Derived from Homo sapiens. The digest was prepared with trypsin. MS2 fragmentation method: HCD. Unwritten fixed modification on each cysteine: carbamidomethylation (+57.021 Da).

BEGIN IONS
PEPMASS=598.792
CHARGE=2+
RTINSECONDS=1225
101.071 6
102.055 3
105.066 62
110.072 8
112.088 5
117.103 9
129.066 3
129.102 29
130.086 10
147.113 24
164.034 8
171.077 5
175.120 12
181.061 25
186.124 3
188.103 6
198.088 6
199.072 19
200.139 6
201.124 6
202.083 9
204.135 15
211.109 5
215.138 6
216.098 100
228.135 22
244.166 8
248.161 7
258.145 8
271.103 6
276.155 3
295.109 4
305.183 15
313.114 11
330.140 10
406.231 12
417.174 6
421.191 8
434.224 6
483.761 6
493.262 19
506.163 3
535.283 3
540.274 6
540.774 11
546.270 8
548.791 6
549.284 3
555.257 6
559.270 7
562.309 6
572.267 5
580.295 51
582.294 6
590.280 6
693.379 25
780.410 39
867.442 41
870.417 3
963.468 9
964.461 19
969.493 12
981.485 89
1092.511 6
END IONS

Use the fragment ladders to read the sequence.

Precursor m/z 598.792 at 2+ works out to 1195.569 Da neutral mass.

Take water plus a proton (19.018) as the start and read the y series from the C-terminus:
y1 147.113: +128.095 = K
y2 204.135: +57.022 = G
y3 305.183: +101.048 = T
y4 406.231: +101.048 = T
y5 493.262: +87.031 = S
y6 580.295: +87.033 = S
y7 693.379: +113.084 = L/I
y8 780.410: +87.031 = S
y9 867.442: +87.032 = S
y10 981.485: +114.043 = N
MH+ exceeds the last y ion by 215.09, corresponding to a mass that would fit N + T, or Q + S

Take a proton (1.007) as the start and read the b series from the N-terminus:
b2 216.098: +215.091 = a mass that would fit N + T, or Q + S
b3 330.140: +114.042 = N
b4 417.174: +87.034 = S

Combined: <215.091>NSSLSSTTGK. These steps give only the mass of each gap. Each L may be isoleucine.

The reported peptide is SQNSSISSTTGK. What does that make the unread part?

SQ weighs 215.091, for the gap of 215.091.
Whole peptide: calculated 1195.568 Da, measured 1195.569.

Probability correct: 0.99
Fragment ions: 216.098 -> b(2), 981.485 -> y(10), 580.295 -> y(6), 867.442 -> y(9), 780.410 -> y(8), 129.102 -> y(1)-H2O, 693.379 -> y(7), 147.113 -> y(1), 493.262 -> y(5), 199.072 -> b(2)-NH3, 964.461 -> y(10)-NH3, 204.135 -> y(2), 305.183 -> y(3), 406.231 -> y(4), 313.114 -> b(3)-NH3, 330.140 -> b(3), 130.086 -> y(1)-NH3, 202.083 -> int NS, 963.468 -> y(10)-H2O, 546.270 -> y(11)-H2O²⁺, 101.071 -> imm. Q, 590.280 -> precursor-NH3²⁺, 201.124 -> int SI, 188.103 -> a(2), 198.088 -> b(2)-H2O, 434.224 -> y(9)²⁺, 1092.511 -> y(11)-NH3, 417.174 -> b(4), 186.124 -> y(2)-H2O